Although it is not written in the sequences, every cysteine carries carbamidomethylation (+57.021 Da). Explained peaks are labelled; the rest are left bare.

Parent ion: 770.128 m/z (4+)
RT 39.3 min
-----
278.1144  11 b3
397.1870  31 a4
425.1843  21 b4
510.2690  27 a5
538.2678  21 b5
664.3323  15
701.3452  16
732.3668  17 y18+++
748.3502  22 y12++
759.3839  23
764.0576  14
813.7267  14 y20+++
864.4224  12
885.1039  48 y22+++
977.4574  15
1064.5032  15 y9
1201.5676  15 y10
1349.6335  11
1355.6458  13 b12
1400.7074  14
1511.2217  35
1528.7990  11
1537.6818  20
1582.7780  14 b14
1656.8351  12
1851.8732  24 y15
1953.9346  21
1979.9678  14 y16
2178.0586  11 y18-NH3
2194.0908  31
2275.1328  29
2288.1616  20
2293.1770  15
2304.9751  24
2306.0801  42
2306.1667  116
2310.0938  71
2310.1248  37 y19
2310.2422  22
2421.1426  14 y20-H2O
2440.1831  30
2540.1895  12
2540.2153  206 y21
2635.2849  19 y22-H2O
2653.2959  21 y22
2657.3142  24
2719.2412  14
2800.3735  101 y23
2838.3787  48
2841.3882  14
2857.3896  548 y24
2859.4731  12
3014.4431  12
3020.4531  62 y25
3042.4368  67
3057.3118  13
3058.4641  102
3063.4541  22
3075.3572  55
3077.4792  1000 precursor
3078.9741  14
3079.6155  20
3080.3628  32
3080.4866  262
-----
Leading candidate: GYGFITEDKSKENIFFHSNNCTEIVK
How sure: almost certain, 99%
Formula: C137H205N35O44S
Cleavages seen: 14 of 25
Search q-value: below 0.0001
Measured neutral mass: 3076.483 Da
Stretches of unproven order: K9-S10, N13-I14, S18-K26

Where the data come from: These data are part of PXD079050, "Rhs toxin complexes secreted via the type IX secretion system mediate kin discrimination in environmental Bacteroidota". Biological source: Chryseobacterium nematophagum. The study asks how Rhs toxin complexes (RtnA, RtnB, RtnC) of Chryseobacterium nematophagum are secreted and whether secretion depends on the type IX secretion system. Culture supernatant proteins (secretomes) from wild type and a T9SS mutant were compared by label-free proteomics, three replicates each. Sample details: material: culture supernatant (secreted proteins); time: overnight culture; extract: TCA precipitation. For digestion, trypsin was used. Spectra were acquired on timsTOF HT.